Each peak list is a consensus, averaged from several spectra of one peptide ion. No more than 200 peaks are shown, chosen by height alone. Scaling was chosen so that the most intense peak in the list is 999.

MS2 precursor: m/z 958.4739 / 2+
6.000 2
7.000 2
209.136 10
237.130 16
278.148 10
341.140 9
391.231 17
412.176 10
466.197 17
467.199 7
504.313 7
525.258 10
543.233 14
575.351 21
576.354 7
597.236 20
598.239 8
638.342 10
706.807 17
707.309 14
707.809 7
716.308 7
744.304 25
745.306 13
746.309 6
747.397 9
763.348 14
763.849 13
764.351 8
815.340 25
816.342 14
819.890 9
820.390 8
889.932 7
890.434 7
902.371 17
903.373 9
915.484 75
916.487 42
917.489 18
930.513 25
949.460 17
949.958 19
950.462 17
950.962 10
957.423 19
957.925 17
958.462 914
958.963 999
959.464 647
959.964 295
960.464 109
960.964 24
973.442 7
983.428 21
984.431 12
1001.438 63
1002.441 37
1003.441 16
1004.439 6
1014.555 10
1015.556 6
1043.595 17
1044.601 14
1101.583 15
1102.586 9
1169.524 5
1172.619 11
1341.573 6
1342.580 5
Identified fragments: 958.96 [precursor++ 13C]; 958.46 [precursor++]; 959.46 [precursor++ 13C2]; 959.96 [precursor++ 13C3]; 915.48 [y9]; 1001.44 [b10]; 916.49 [y9 13C]; 1002.44 [b10 13C]; 815.34 [b8]; 744.30 [b7]; 983.43 [b10-H2O]; 575.35 [y5]; 597.24 [b6]; 949.96 [precursor-H2O++ 13C]; 917.49 [y9 13C2]; 949.46 [precursor-H2O++]; 902.37 [b9]; 391.23 [y3]; 466.20 [b5]; 950.46 [precursor-H2O++ 13C2]; 706.81 [b15++]; 1003.44 [b10 13C2]; 237.13 [b2]; 1101.58 [y11]; 707.31 [b15++ 13C]; 763.35 [b16++]; 816.34 [b8 13C]; 763.85 [b16++ 13C]; 745.31 [b7 13C]; 984.43 [b10-H2O 13C]; 1172.62 [y12]; 412.18 [internal PAGDA]; 1014.56 [y10]; 278.15 [y2]; 525.26 [internal PAGDAI]; 209.14 [a2]; 950.96 [precursor-H2O++ 13C3]; 1102.59 [y11 13C]; 747.40 [y7]; 903.37 [b9 13C]; 819.89 [b17++]; 341.14 [internal PAGD]; 598.24 [b6 13C]; 820.39 [b17++ 13C]; 764.35 [b16++ 13C2]; 707.81 [b15++ 13C2]; 576.35 [y5 13C]; 889.93 [y18++]; 467.20 [b5 13C]; 504.31 [y4]; 890.43 [y18++ 13C]; 973.44 [a10]; 716.31 [a7]; 1015.56 [y10 13C]; 746.31 [b7 13C2]; 1341.57 [b14]; 1004.44 [b10 13C3]; 1342.58 [b14 13C]; 1169.52 [b12]
Candidates, best first: {"HVGGDMFASVPAGDAILMK": "99%"}
Monoisotopic mass: 1914.9332 Da
Share of listed intensity explained: 94%
Bonds covered: 13 of 18
Taxon: Zea mays

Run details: The origin of the sample is Zea mays. The technique used to fragment the peptides was CID.